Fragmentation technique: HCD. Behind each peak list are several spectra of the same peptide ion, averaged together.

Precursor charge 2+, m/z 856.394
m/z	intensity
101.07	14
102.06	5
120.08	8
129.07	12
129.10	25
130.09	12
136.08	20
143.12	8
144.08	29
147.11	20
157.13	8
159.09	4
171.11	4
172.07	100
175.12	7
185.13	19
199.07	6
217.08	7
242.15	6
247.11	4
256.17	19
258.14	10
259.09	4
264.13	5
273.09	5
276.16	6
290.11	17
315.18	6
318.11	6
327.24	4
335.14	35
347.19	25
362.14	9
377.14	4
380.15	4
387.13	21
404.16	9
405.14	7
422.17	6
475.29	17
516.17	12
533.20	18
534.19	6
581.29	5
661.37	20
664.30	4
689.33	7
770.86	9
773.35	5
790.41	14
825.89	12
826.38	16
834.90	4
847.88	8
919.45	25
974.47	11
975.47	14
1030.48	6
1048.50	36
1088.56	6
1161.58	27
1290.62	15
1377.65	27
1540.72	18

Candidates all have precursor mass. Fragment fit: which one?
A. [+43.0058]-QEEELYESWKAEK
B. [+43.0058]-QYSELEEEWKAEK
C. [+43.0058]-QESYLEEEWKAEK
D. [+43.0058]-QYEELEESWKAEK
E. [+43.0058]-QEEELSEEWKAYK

Answer: B

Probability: 99%
Matched peaks:
- 101.07: imm. Q
- 102.06: imm. E
- 129.10: y1-H2O+
- 130.09: y1-NH3+
- 136.08: imm. Y
- 144.08: a1+
- 147.11: y1+
- 159.09: imm. W
- 172.07: b1+
- 199.07: internal-SE-H2O
- 217.08: internal-SE
- 258.14: y2-H2O+
- 259.09: internal-EE
- 276.16: y2+
- 315.18: internal-WK
- 318.11: b2-NH3+
- 335.14: b2+
- 347.19: y3+
- 362.14: internal-YSE-H2O
- 380.15: internal-YSE
- 404.16: b3-H2O+
- 405.14: b3-NH3+
- 422.17: b3+
- 475.29: y4+
- 533.20: b4-H2O+
- 534.19: b4-NH3+
- 581.29: y9++
- 661.37: y5+
- 664.30: b5+
- 689.33: y11++
- 770.86: y12++
- 790.41: y6+
- 847.88: precursor-NH3++
- 919.45: y7+
- 1030.48: y8-H2O+
- 1048.50: y8+
- 1161.58: y9+
- 1290.62: y10+
- 1377.65: y11+
- 1540.72: y12+